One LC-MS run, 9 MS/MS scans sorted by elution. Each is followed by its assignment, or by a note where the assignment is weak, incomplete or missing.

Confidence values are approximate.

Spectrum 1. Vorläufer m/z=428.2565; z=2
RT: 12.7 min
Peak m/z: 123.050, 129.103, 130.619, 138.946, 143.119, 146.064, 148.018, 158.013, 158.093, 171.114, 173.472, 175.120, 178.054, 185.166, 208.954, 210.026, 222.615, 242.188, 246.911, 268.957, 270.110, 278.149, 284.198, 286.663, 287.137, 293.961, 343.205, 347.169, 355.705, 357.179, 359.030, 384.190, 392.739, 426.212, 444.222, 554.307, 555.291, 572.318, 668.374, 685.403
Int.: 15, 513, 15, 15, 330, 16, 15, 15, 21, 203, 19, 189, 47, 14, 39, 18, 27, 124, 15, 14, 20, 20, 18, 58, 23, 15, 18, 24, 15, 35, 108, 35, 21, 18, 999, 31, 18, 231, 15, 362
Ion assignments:
ion	m/z
y(1) +R	175.120
y(3) +GD	347.169
y(4) +P	444.222
y(4)^2+	222.615
y(5) +K	572.318
y(5)^2+	286.663
y(6) +L	685.403
y(6)^2+	343.205
y(7)^2+ +V	392.739
b(2) +AV	171.114
b(3) +L	284.198
y(1)-17	158.093
y(4)-18	426.212
y(5)-18	554.307
y(5)-17	555.291
y(5)-17^2+	278.149
y(6)-17	668.374
a(2)	143.119
LK internal	242.188
PGD internal	270.110
Suggested sequence: AVLKPGDR (99%)
Modified residues: none; Bond coverage: 6 of 7; Order taken from the database: G6-D7

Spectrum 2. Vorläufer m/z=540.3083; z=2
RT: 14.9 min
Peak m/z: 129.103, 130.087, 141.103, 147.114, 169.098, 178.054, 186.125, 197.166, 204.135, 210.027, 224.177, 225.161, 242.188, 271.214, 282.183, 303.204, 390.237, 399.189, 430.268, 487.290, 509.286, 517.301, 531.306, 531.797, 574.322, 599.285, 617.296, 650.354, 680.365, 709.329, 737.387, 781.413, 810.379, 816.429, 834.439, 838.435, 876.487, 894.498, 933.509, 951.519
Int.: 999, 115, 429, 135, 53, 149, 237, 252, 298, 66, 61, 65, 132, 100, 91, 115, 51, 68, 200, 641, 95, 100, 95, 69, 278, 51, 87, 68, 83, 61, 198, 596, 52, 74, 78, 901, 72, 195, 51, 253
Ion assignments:
ion	m/z
y(1) +K	147.114
y(4) +PSV	430.268
y(5) +S	517.301
y(6) +Y	680.365
y(7) +T	781.413
y(8) +I	894.498
b(1) +[Carbamidomethyl]-K	186.125
b(5)	650.354
b(7) +PS	834.439
b(8) +V	933.509
y(1)-18	129.103
y(1)-17	130.087
y(8)-18	876.487
b(2)-17	282.183
b(7)-18	816.429
a(2)	271.214
precursor-18^2+	531.306
precursor-17^2+	531.797
Suggested sequence: [Carbamidomethyl]-KITYSPSVK (45%) / K[Carbamidomethyl]ITYSPSVK (10%)
Too few site-determining ions to place the modification firmly.

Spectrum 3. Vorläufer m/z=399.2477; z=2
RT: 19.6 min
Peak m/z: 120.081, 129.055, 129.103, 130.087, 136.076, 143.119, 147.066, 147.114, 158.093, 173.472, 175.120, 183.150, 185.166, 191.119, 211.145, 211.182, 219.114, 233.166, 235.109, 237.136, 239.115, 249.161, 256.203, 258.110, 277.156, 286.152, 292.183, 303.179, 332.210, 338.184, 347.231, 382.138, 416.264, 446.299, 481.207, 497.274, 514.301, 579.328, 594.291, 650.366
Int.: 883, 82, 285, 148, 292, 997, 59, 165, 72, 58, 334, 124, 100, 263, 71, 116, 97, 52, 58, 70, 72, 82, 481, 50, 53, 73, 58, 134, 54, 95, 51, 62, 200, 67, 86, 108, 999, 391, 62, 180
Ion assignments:
ion	m/z
y(1) +K	147.114
y(3) +LS	347.231
y(4) +V	446.299
y(5)^2+ +H	292.183
y(1)-18	129.103
y(1)-17	130.087
Suggested sequence: ITHVLSK (70%)

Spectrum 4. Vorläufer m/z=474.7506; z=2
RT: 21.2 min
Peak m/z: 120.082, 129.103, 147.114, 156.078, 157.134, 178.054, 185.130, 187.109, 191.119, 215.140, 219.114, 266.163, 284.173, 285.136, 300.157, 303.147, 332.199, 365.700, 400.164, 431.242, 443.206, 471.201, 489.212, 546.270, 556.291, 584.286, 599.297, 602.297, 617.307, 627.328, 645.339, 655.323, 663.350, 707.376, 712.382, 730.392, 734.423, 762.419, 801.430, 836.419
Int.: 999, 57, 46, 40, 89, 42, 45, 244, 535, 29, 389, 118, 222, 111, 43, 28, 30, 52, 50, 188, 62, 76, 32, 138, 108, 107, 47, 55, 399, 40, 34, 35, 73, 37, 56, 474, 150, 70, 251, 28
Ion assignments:
ion	m/z
y(1) +K	147.114
y(2) +H	284.173
y(3) +F	431.242
y(4) +D	546.270
y(5) +A	617.307
y(6) +L	730.392
y(6)^2+	365.700
y(7) +A	801.430
b(2) +FA	219.114
b(3) +L	332.199
y(1)-18	129.103
y(2)-18	266.163
y(5)-18	599.297
y(6)-18	712.382
a(2)	191.119
AL-28 internal	157.134
AL internal	185.130
FH internal	285.136
LAD internal	300.157
DFH internal	400.164
ADFH internal	471.201
imm. F	120.082
Suggested sequence: FALADFHK (99%)
Modified residues: none; Bond coverage: 7 of 7; Order taken from the database: none

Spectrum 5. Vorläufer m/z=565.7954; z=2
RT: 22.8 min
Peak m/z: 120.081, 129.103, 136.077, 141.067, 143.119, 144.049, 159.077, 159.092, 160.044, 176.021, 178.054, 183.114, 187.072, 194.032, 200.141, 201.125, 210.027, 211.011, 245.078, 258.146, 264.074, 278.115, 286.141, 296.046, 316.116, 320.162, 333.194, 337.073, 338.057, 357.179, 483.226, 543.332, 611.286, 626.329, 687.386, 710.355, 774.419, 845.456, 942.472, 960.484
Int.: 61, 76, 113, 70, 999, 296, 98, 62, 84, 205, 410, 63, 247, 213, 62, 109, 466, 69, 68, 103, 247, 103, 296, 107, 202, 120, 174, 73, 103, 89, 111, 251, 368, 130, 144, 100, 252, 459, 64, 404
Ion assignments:
ion	m/z
y(2) +WK	333.194
y(4) +PL	543.332
y(6) +GS	687.386
y(7) +S	774.419
y(8) +A	845.456
y(9) +D	960.484
b(2) +[Carbamidomethyl]-ID	286.141
b(3) +A	357.179
y(1)-18	129.103
y(9)-18	942.472
b(5)-18	483.226
a(1)	143.119
a(2)	258.146
AS-18 internal	141.067
AS internal	159.077
DA internal	187.072
imm. W	159.092
Suggested sequence: [Carbamidomethyl]-IDASGSPLWK (80%)

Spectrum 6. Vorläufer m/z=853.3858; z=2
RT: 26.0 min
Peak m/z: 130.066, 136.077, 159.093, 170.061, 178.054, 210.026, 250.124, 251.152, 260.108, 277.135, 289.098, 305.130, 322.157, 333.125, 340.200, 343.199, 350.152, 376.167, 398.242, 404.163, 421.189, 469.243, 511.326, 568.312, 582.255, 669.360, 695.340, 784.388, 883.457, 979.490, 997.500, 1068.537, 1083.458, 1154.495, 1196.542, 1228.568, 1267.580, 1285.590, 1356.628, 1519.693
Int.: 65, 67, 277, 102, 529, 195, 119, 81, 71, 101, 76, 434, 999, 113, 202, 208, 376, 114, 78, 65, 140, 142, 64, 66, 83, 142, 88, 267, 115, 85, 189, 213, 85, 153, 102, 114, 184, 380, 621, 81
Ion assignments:
ion	m/z
y(3) +HLA	340.200
y(4) +E	469.243
y(5) +V	568.312
y(6) +T	669.360
y(7) +D	784.388
y(8) +V	883.457
y(9) +N	997.500
y(10) +A	1068.537
y(11) +C[Carbamidomethyl]	1228.568
y(12) +G	1285.590
y(13) +A	1356.628
y(14) +Y	1519.693
b(2) +WY	350.152
b(3) +A	421.189
y(9)-18	979.490
y(12)-18	1267.580
a(2)	322.157
HL internal	251.152
AGC[Carbamidomethyl] internal	289.098
imm. Y	136.077
imm. W	159.093
Suggested sequence: WYAGC[Carbamidomethyl]ANVDTVEHLA (99%)
Modified residues: carbamidomethylation on C5; Bond coverage: 12 of 14; Order taken from the database: H13-A15

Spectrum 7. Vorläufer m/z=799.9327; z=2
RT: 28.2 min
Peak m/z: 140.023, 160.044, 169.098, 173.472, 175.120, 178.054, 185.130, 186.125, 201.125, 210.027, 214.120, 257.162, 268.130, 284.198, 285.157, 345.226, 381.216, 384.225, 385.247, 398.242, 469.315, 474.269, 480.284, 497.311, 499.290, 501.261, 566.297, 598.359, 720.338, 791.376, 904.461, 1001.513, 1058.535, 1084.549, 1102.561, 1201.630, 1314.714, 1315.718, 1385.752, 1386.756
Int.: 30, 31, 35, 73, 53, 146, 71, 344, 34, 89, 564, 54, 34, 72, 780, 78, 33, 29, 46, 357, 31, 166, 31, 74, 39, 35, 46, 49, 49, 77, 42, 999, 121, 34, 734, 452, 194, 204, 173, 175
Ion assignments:
ion	m/z
y(1) +R	175.120
y(3) +GL	345.226
y(4) +E	474.269
y(6) +MD	720.338
y(7) +A	791.376
y(8) +I	904.461
y(9) +P	1001.513
y(9)^2+	501.261
y(10) +T	1102.561
y(11) +V	1201.630
y(12) +L	1314.714
y(13) +A	1385.752
b(2) +NV	214.120
b(3) +A	285.157
b(4) +L	398.242
b(5) +V	497.311
b(6) +T	598.359
y(10)-18	1084.549
b(3)-17	268.130
b(4)-17	381.216
b(5)-17	480.284
a(2)	186.125
a(3)	257.162
a(5)	469.315
AL internal	185.130
VT internal	201.125
VAL internal	284.198
ALVT internal	385.247
y(12) M+1	1315.718
y(13) M+1	1386.756
Suggested sequence: NVALVTPIAMDEGLR (99%)
Modified residues: none; Bond coverage: 11 of 14; Order taken from the database: N1-V2, M10-D11, G13-L14

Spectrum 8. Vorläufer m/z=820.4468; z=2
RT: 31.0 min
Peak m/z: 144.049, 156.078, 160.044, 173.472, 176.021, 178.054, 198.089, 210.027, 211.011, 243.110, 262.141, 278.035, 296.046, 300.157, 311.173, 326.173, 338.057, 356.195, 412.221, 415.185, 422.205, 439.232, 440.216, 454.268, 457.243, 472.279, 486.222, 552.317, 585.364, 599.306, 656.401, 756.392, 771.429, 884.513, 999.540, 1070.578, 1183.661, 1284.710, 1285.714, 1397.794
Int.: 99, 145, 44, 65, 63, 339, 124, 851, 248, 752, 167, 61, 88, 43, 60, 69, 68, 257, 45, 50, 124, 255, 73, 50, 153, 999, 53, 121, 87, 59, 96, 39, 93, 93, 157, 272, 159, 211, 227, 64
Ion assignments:
ion	m/z
y(2) +DK	262.141
y(4) +PI	472.279
y(5) +L	585.364
y(6) +A	656.401
y(7) +D	771.429
y(8) +L	884.513
y(9) +D	999.540
y(10) +A	1070.578
y(11) +L	1183.661
y(12) +T	1284.710
y(13) +L	1397.794
b(2) +[Carbamidomethyl]-AN	243.110
b(3) +L	356.195
b(4) +T	457.243
b(7) +LAD	756.392
y(4)-18	454.268
b(4)-18	439.232
b(4)-17	440.216
b(5)-18	552.317
LAD internal	300.157
PID internal	326.173
ADLD internal	415.185
y(12) M+1	1285.714
Suggested sequence: [Carbamidomethyl]-ANLTLADLDALPIDK (70%)

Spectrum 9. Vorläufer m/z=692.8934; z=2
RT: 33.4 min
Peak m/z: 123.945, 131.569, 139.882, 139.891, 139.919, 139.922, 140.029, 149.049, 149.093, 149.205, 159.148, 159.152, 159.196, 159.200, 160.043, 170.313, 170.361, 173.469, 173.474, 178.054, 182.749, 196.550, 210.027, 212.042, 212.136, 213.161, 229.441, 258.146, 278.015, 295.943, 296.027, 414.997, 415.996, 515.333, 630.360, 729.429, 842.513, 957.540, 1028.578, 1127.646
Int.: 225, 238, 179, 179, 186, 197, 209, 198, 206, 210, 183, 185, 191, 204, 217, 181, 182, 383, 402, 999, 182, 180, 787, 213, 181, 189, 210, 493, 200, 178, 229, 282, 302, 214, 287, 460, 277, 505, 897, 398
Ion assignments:
ion	m/z
y(5)	515.333
y(6) +D	630.360
y(7) +V	729.429
y(8) +I	842.513
y(9) +D	957.540
y(10) +A	1028.578
y(11) +V	1127.646
b(3) +SAV	258.146
Suggested sequence: SAVVADIVDVALGR (99%)
Modified residues: none; Bond coverage: 7 of 13; Order taken from the database: S1-V3, V10-R14

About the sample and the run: Source organism: Candidatus Kuenenia stuttgartensis. Experimental condition: run type: fraction series; strain: CSTR1; material: cell extract; extract: size exclusion fraction F18 (0.5 mL); fraction: F18. The proteins were cleaved with trypsin. Instrument = Orbitrap Fusion; fragmentation = HCD.